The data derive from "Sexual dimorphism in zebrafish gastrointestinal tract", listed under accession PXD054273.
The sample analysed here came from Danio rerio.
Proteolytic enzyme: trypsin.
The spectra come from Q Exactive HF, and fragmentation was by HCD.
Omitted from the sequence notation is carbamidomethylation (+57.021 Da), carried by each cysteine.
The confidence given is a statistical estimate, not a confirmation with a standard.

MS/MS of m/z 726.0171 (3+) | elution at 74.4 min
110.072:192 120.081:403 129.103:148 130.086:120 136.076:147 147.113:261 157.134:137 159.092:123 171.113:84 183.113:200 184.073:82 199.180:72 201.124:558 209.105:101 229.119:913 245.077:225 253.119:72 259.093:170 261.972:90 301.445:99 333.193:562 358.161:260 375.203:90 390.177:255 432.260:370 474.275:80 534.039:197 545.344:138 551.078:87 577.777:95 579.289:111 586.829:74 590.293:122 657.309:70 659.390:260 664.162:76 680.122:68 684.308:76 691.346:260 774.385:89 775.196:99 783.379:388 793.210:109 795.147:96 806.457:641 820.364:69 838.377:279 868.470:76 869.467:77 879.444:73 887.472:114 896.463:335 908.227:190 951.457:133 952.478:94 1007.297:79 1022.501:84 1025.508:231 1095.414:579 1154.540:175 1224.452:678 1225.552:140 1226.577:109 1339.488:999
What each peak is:
m/z 253.119: y2+
m/z 390.177: y3+
m/z 590.293: y5+
m/z 691.346: y6+
m/z 838.377: y7+
m/z 951.457: y8+
m/z 1022.501: y9+
m/z 579.289: b5+
m/z 783.379: b7+
m/z 896.463: b8+
m/z 1025.508: b9+
m/z 1154.540: b10+
m/z 577.777: b10++
m/z 820.364: y7-H2O+
m/z 879.444: b8-NH3+
m/z 868.470: a8+
m/z 110.072: imm(H)
m/z 120.081: imm(F)
m/z 136.076: imm(Y)
m/z 869.467: a8+ isotope
Candidate: VIHDNFGIEEALM(+15.99)TTVHAY 99%
Bond coverage: 11 of 18 | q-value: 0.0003 | Source protein: Glyceraldehyde-3-phosphate dehydrogenase 2 (gapdh-2, Q5MJ86) | Neutral mass: 2175.029 Da | Termini: one end was not made by the enzyme | Order not shown by the fragments: V1-N5, F6-G7, T15-V16, A18-Y19